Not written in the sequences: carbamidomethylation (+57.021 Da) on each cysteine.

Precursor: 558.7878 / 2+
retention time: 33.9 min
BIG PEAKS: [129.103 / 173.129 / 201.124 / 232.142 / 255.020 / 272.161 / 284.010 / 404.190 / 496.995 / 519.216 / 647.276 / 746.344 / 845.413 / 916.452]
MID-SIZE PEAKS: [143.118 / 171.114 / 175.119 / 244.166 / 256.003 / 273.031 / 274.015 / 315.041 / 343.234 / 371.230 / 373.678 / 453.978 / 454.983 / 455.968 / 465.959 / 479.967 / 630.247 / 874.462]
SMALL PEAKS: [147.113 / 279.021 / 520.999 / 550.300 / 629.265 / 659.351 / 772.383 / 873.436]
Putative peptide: SIAVVQDGDGR
Confidence: very high, 99%
Modified residues: none; Elemental formula: C45H77N15O18; Monoisotopic mass: 1115.5571 Da; Precursor mass error: +3.5 ppm; Explained intensity: 74%; Backbone bonds with an ion: 8 of 10; From protein: Band 4.1-like protein 2 (EPB41L2, O43491); Position in protein: 583-593
Annotated peaks:
746.34 y7
173.13 a2
916.45 y9
201.12 b2
272.16 b3
647.28 y6
845.41 y8
519.22 y5
232.14 y2
404.19 y4
371.23 b4
343.23 a4
244.17 a3
630.25 y6-NH3
175.12 y1
373.68 y7^2
143.12 int AV-CO
171.11 int AV
629.27 y6-H2O

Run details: Sample from Homo sapiens. Tandem mass spectra were obtained by HCD.